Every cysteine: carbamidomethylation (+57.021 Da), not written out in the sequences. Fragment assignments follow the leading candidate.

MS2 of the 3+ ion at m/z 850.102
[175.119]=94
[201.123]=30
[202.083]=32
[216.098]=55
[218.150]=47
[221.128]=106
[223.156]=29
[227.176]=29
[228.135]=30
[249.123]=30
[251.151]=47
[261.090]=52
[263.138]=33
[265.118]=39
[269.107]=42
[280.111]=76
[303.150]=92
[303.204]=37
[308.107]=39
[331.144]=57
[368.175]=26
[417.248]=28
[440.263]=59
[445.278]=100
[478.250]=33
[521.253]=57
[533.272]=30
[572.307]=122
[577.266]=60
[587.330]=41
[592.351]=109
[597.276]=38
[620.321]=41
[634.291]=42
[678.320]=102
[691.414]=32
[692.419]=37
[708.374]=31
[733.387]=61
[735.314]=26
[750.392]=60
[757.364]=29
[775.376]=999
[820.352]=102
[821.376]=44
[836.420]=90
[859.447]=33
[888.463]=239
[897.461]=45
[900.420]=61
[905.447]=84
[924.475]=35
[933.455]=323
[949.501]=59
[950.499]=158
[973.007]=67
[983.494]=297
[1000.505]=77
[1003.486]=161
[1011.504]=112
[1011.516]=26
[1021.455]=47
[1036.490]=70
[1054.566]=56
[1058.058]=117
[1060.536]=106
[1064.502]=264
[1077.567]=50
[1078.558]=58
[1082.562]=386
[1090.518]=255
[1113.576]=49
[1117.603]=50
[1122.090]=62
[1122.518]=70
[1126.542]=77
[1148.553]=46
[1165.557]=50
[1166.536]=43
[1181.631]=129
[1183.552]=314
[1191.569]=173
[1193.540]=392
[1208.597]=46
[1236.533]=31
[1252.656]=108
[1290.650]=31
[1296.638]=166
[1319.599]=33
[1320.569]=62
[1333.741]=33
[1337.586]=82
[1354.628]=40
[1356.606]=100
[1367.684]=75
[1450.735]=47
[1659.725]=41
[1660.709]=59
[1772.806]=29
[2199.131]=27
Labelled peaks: y3 at 303.204 | int. FVVA at 417.248 | y4 at 440.263 | b10-NH3²⁺ at 533.272 | y5 at 587.330 | b7 at 708.374 | y6 at 750.392 | b8 at 836.420 | y7 at 897.461 | b9 at 983.494 | y8 at 1011.504 | a10 at 1054.566 | b10 at 1082.562 | y10-NH3 at 1166.536 | b11 at 1181.631 | y10 at 1183.552 | y11 at 1296.638 | y12 at 1367.684
Call: VADTIHAQFVVALGDNFYFHGVK (confidence 99%)
Mods: none
Molecular formula: C120H174N30O32
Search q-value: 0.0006
Taxon: Nematostella vectensis
Measured neutral mass: 2547.284 Da

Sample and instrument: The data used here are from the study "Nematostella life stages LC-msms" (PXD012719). Sampled organism(s): Nematostella vectensis. enzyme=trypsin. Instrument of acquisition: Q Exactive. Where isotope peaks gave a fragment's charge, it was converted to its singly charged m/z.